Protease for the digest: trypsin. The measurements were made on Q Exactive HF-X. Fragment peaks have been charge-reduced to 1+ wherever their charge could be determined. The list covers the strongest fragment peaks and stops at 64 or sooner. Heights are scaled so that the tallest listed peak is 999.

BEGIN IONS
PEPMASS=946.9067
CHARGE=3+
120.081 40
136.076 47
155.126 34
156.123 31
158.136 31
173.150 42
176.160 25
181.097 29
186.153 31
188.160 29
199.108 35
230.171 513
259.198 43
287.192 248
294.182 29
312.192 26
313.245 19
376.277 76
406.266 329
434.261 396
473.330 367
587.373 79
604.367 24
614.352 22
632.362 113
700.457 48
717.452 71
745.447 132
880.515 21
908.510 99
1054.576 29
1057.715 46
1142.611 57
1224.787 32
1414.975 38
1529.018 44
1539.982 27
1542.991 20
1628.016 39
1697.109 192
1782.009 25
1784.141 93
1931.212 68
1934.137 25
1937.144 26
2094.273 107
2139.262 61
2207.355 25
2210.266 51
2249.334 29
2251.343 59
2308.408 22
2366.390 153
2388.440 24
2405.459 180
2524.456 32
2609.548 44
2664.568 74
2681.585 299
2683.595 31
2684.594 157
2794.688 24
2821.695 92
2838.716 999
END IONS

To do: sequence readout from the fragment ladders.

The precursor ion (m/z 946.9067, charge 3+) has a neutral mass of 2837.698 Da.

y ladder from the C-terminus, baseline water + proton = 19.018:
y1 376.277: +357.259 = K(+229.16)
y2 473.330: +97.053 = P
y3 587.373: +114.043 = N
y4 700.457: +113.084 = L/I
y5 1057.715: +357.258 = K(+229.16)
y6 1414.975: +357.260 = K(+229.16)
y7 1529.018: +114.043 = N
y9 1697.109: +168.091 = a gap (could be A + P, in either order)
y10 1784.141: +87.032 = S
y11 1931.212: +147.071 = F
y12 2094.273: +163.061 = Y
y13 2207.355: +113.082 = L/I
y14 2308.408: +101.053 = T
y15 2405.459: +97.051 = P
Last y -> MH+ (whole peptide): 433.25 = a gap (could be F + G, after taking off the terminal +229.16, in either order)

b series | from N-terminus | start H+ (1.007):
b1 287.192: +286.185 = G with the terminal +229.16
b2 434.261: +147.069 = F
b4 632.362: +198.101 = a gap (could be P + T, in either order)
b5 745.447: +113.085 = L/I
b6 908.510: +163.063 = Y
b8 1142.611: +234.101 = a gap (could be A + Y, or F + S, or H + P, in either order)
b 1782.009: +639.398 = a gap, left open
b 2139.262: +357.253 = K(+229.16)
b 2366.390: +227.128 = a gap (could be A + R, or L/I + N, or Q + V, in either order)
Last b ion to MH+ minus water: 454.30 = a gap (could be K(+229.16) + P, in either order)

These singly charged ions give only part of the sequence: [TMT6plex]-GFPTLYFS<gap 168.091>NK[TMT6plex]K[TMT6plex]LNPK[TMT6plex]. L stands for leucine or isoleucine, which have the same mass.

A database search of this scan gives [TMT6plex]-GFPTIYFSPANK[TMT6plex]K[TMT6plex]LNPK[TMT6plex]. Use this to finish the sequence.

168.091 = PA (calculated 168.090)
Total: 2837.698 Da calculated, 2837.698 Da from the precursor.

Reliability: 99%
Matched peaks: y1+ +K[TMT6plex] = 376.277 | y2+ +P = 473.330 | y3+ +N = 587.373 | y4+ +L = 700.457 | y5+ +K[TMT6plex] = 1057.715 | y6+ +K[TMT6plex] = 1414.975 | y7+ +N = 1529.018 | y9+ +PA = 1697.109 | y10+ +S = 1784.141 | y11+ +F = 1931.212 | y12+ +Y = 2094.273 | y13+ +I = 2207.355 | y14+ +T = 2308.408 | y15+ +P = 2405.459 | b1+ +[TMT6plex]-G = 287.192 | b2+ +F = 434.261 | b4+ +PT = 632.362 | b5+ +I = 745.447 | b6+ +Y = 908.510 | b8+ +FS = 1142.611 | b12+ = 1782.009 | b13+ +K[TMT6plex] = 2139.262 | b15+ +LN = 2366.390 | y15-NH3+ = 2388.440 | b4-H2O+ = 614.352 | a1+ = 259.198 | a2+ = 406.266 | a4+ = 604.367 | a5+ = 717.452 | a6+ = 880.515 | precursor+ = 2838.716 | internal PT-H2O = 181.097 | internal PT = 199.108 | internal PTI-H2O = 294.182 | internal PTI = 312.192 | immonium F = 120.081 | immonium Y = 136.076 | cleaved tag = 230.171